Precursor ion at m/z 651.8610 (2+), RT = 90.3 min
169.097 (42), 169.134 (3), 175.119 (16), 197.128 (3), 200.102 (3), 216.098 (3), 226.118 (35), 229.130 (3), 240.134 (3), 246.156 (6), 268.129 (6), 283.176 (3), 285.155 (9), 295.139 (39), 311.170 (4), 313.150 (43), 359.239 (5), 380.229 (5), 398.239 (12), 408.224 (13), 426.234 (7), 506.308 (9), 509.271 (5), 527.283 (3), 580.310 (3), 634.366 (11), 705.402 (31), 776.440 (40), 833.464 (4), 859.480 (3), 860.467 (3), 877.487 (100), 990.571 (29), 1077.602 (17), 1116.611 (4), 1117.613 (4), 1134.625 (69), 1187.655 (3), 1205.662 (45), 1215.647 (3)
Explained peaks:
ion	m/z
y1 +R	175.12
y2 +A	246.16
y3 +L	359.24
y4 +F	506.31
y5 +Q	634.37
y6 +A	705.40
y7 +A	776.44
y8 +T	877.49
y9 +I	990.57
y10 +S	1077.60
y11 +G	1134.63
y12 +A	1205.66
b2 +PA	169.10
b3 +G	226.12
b4 +S	313.15
b5 +I	426.23
b6 +T	527.28
y2-NH3	229.13
y8-H2O	859.48
y8-NH3	860.47
y11-H2O	1116.61
y12-H2O	1187.66
b4-H2O	295.14
b5-H2O	408.22
b6-H2O	509.27
b7-H2O	580.31
a4	285.16
a5	398.24
int. AQ	200.10
int. AGS	216.10
y11-H2O isotope	1117.61
Call: PAGSITAAQFLAR
Match probability: 99%
Modifications: none
Chemical formula: C58H95N17O17
Theoretical neutral mass: 1301.7092 Da
Mass error: -1.3 ppm
Cleavages seen: 12 of 12
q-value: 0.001

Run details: Species in the dataset: Alteromonas macleodii and Ruegeria pomeroyi DSS-3. Protein cleavage by trypsin. The data come from Orbitrap Fusion.